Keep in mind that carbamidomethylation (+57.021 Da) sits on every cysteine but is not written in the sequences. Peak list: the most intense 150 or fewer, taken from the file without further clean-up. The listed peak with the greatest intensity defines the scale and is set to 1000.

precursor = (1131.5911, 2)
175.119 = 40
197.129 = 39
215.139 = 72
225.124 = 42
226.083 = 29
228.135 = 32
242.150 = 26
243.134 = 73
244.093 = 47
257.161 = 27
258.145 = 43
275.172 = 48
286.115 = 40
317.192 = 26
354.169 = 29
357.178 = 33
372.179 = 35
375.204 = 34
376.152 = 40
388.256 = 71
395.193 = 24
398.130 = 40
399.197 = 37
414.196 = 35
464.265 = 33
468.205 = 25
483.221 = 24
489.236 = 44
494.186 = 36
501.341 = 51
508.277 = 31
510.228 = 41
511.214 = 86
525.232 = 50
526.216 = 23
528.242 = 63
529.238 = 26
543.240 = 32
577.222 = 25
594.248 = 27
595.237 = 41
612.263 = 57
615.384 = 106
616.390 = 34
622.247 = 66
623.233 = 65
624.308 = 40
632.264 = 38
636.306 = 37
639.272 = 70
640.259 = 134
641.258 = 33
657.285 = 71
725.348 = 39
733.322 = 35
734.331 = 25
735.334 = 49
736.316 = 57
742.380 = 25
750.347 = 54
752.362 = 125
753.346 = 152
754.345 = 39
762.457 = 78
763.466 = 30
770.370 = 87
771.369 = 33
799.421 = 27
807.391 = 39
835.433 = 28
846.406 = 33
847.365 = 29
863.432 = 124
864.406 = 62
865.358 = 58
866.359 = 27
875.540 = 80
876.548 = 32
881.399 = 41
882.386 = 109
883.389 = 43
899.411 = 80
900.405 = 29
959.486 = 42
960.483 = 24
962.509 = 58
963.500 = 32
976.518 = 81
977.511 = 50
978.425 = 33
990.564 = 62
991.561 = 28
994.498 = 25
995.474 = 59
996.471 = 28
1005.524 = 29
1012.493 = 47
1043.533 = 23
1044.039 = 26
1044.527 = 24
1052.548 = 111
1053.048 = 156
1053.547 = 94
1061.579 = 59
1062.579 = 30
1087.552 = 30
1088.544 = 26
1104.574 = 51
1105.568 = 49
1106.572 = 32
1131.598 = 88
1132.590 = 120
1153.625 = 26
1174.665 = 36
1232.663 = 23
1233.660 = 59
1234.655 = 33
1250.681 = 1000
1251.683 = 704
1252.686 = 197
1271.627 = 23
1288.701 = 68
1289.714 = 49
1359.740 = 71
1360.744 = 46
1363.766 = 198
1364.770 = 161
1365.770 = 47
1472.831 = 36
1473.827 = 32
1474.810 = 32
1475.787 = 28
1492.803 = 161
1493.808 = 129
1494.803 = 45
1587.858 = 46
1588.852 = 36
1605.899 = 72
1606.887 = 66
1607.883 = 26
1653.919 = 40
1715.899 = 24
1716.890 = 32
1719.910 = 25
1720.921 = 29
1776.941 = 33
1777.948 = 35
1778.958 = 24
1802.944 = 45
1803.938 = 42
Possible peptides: {"ELENGNLEIPYDLFNLLQK": 0.99}
Elemental formula: C103H160N24O33
Monoisotopic mass: 2261.1580 Da
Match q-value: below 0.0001
From protein: Carboxy terminal-processing peptidase (GPY51_20545, A0A6L9JP89)
Location: 107-125
Peaks accounted for:
275.172	y2
388.256	y3
501.341	y4
615.384	y5
762.457	y6
875.540	y7
990.564	y8
1153.625	y9
1250.681	y10
1363.766	y11
1492.803	y12
1605.899	y13
1776.941	y15
243.134	b2
372.179	b3
543.240	b5
657.285	b6
770.370	b7
899.411	b8
1012.493	b9
257.161	y2-H2O
258.145	y2-NH3
1232.663	y10-H2O
1233.660	y10-NH3
1474.810	y12-H2O
1475.787	y12-NH3
225.124	b2-H2O
354.169	b3-H2O
468.205	b4-H2O
525.232	b5-H2O
526.216	b5-NH3
639.272	b6-H2O
640.259	b6-NH3
752.362	b7-H2O
753.346	b7-NH3
881.399	b8-H2O
882.386	b8-NH3
994.498	b9-H2O
995.474	b9-NH3
215.139	a2
742.380	a7
1131.598	p++
226.083	internal EN-H2O
228.135	internal NL
242.150	internal LQ
244.093	internal EN
286.115	internal NGN
357.178	internal LEN
375.204	internal LFN
376.152	internal PYD
399.197	internal NGNL
414.196	internal LENG
489.236	internal IPYD
636.306	internal PYDLF
750.347	internal PYDLFN
616.390	y5 isotope
641.258	b6-NH3 isotope
754.345	b7-NH3 isotope
763.466	y6 isotope
771.369	b7 isotope
876.548	y7 isotope
883.389	b8-NH3 isotope
900.405	b8 isotope
991.561	y8 isotope
996.471	b9-NH3 isotope
1234.655	y10-NH3 isotope
1251.683	y10 isotope
1252.686	y10 2nd isotope
1364.770	y11 isotope
1365.770	y11 2nd isotope
1493.808	y12 isotope
1494.803	y12 2nd isotope
1606.887	y13 isotope
1607.883	y13 2nd isotope
1777.948	y15 isotope
1778.958	y15 2nd isotope
Another precursor seems to contribute: GTPGFSGADLANLVNEAALFAAR [z=2] - y1 175.119, y3 317.192, y4 464.265, y9 962.509, y10 1061.579, y11 1174.665, y12 1288.701, y13 1359.740, y14 1472.831, y15 1587.858, y17 1715.899, y18 1802.944

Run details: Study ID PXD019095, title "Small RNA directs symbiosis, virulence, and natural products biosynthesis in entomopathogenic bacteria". Organism of origin: Photorhabdus laumondii. Proteolytic enzyme: trypsin. MS used: Q Exactive.